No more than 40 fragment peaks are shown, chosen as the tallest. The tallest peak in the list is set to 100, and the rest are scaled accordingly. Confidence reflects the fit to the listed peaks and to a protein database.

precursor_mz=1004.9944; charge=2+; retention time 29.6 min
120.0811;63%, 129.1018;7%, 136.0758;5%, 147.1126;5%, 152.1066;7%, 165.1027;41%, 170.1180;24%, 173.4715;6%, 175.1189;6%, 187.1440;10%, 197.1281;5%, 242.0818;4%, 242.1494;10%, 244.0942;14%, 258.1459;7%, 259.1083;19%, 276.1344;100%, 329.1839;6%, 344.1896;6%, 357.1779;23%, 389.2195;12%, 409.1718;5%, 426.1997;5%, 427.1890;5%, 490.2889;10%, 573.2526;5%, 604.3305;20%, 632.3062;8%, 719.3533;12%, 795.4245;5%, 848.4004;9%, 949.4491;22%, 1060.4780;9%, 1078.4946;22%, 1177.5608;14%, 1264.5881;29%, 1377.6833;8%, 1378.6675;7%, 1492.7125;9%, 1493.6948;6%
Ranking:
1) FQIQDISVETEDNK[hydroxyisobutyryl]EK (90%)
Modified residues: hydroxyisobutyrylation on K14
Calculated monoisotopic mass: 2007.9637 Da
Mass error: +5.3 ppm
Precursor neutral mass: 2007.974 Da
Order not fixed by the main ion series: F1-Q2, K14-E15
Identified fragments:
* 120.0811 = immonium F
* 129.1018 = y1-H2O+
* 147.1126 = y1+
* 242.1494 = internal-QI
* 244.0942 = internal-QD
* 258.1459 = y2-H2O+
* 259.1083 = b2-NH3+
* 276.1344 = b2+
* 329.1839 = internal-NK[hydroxyisobutyryl]
* 357.1779 = internal-IQD
* 389.2195 = b3+
* 490.2889 = y3+
* 573.2526 = internal-EDNK[hydroxyisobutyryl]
* 604.3305 = y4+
* 632.3062 = b5+
* 719.3533 = y5+
* 848.4004 = y6+
* 949.4491 = y7+
* 1060.4780 = y8-H2O+
* 1078.4946 = y8+
* 1177.5608 = y9+
* 1264.5881 = y10+
* 1377.6833 = y11+
* 1492.7125 = y12+

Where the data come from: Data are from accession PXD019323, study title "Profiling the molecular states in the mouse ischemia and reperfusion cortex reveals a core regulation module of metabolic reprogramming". Sample species: Mus musculus. The peptides come from proteins digested with trypsin. Data were collected with HCD fragmentation on Q Exactive Plus.